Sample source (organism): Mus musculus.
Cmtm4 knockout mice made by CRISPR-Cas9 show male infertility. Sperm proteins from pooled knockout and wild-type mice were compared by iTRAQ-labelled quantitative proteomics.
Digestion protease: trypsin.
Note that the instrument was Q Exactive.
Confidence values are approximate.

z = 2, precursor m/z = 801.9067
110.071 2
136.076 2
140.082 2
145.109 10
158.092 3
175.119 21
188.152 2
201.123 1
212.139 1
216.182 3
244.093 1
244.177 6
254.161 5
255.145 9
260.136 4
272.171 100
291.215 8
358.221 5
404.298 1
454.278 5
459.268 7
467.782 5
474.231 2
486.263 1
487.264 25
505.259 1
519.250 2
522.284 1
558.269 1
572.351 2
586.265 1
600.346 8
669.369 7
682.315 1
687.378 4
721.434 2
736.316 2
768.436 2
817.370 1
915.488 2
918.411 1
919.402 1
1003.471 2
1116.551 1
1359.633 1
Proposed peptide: [iTRAQ4plex]-VNEISVEVDSDPR
Confidence: 0.99
Next best: none found
Modifications: an iTRAQ 4-plex tag on the N-terminus
Elemental formula: C64[13C]3H111N18[15N]O26
Error: -1.9 ppm
Share of listed intensity explained: 82%
Measured neutral mass: 1601.799 Da
Residues the ladder does not order: V8-D9, S10-D11
Fragment assignments:
110.071 2 unassigned
136.076 2 unassigned
140.082 2 unassigned
145.109 10 cleaved tag
158.092 3 y1-NH3
175.119 21 y1
188.152 2 unassigned
201.123 1 internal IS
212.139 1 unassigned
216.182 3 a1
244.093 1 internal NE
244.177 6 b1
254.161 5 y2-H2O
255.145 9 y2-NH3
260.136 4 unassigned
272.171 100 y2
291.215 8 unassigned
358.221 5 b2
404.298 1 unassigned
454.278 5 unassigned
459.268 7 a3
467.782 5 unassigned
474.231 2 y4
486.263 1 unassigned
487.264 25 b3
505.259 1 unassigned
519.250 2 unassigned
522.284 1 unassigned
558.269 1 unassigned
572.351 2 a4
586.265 1 unassigned
600.346 8 b4
669.369 7 b5-H2O
682.315 1 unassigned
687.378 4 b5
721.434 2 unassigned
736.316 2 unassigned
768.436 2 b6-H2O
817.370 1 y7
915.488 2 b7
918.411 1 unassigned
919.402 1 unassigned
1003.471 2 y9
1116.551 1 y10
1359.633 1 y12